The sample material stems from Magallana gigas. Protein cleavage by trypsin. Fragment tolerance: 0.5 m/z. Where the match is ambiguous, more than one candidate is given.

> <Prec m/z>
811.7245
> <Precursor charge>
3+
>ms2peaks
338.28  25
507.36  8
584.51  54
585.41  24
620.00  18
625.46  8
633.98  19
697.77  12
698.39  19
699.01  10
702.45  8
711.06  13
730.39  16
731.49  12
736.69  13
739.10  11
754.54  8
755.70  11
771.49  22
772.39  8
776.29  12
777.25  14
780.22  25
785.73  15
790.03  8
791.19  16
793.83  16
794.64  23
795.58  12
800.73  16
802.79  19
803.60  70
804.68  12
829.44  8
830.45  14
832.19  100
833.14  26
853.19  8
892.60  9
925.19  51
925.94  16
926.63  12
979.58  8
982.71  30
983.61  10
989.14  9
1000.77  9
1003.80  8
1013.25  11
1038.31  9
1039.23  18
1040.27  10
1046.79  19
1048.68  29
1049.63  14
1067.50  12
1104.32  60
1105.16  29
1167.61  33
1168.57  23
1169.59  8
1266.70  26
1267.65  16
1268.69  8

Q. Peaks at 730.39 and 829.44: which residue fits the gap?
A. A residue mass of 99.07, that of valine (V), matches the observed gap of 99.05.

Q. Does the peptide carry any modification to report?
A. No reportable modification.

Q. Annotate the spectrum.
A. 338.28 (y2); 507.36 (y8++); 584.51 (y10++); 620.00 (y11++); 633.98 (b11++); 697.77 (y12++); 711.06 (b13++); 730.39 (y5); 736.69 (y19+++); 754.54 (b6-NH3); 771.49 (b6); 772.39 (b6 13C); 803.60 (y14++); 829.44 (y6); 832.19 (y15++); 925.19 (y16++); 1046.79 (y18++); 1048.68 (b19++); 1104.32 (y19++); 1167.61 (y10); 1168.57 (y10 13C); 1266.70 (b11); 1267.65 (b11 13C)

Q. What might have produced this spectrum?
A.
1. LLDQDWGPNRAPGPSVYNDYR | secure